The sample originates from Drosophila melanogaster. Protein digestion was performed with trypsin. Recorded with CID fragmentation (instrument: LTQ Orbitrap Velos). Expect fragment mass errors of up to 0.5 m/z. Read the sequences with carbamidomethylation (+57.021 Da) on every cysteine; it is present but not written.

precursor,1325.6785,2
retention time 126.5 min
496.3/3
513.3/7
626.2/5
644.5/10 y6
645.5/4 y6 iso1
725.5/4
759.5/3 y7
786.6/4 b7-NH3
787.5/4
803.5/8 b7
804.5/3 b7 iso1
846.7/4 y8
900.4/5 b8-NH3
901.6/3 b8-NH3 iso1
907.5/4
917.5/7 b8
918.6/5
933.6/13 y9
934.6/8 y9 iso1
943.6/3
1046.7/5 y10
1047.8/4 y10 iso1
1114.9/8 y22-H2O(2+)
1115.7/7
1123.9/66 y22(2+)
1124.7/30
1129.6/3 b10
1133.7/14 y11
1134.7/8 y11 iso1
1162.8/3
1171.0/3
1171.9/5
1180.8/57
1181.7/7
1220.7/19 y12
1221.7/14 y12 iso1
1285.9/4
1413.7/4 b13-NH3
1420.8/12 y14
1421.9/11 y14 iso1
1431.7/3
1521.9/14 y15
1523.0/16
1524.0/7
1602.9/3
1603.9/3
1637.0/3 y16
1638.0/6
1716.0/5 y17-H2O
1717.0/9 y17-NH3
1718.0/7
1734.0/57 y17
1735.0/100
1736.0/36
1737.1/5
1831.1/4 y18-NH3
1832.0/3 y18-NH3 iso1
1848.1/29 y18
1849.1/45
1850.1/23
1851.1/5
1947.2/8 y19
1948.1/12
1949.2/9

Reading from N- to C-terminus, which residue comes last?
Lysine, i.e. K.

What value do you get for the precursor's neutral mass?
2649.342 Da. Working: subtract the proton mass 1.00728 from the m/z, then multiply by 2.

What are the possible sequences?
YQLPSDVNPDTVTSSLSSDGLLTIK - 99%

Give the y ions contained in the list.
y6, y7, y8, y9, y10, y11, y12, y14, y15, y16, y17, y18, y19 and y22.

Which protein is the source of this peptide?
Protein lethal(2)essential for life (l(2)efl, P82147), residues 126 to 150.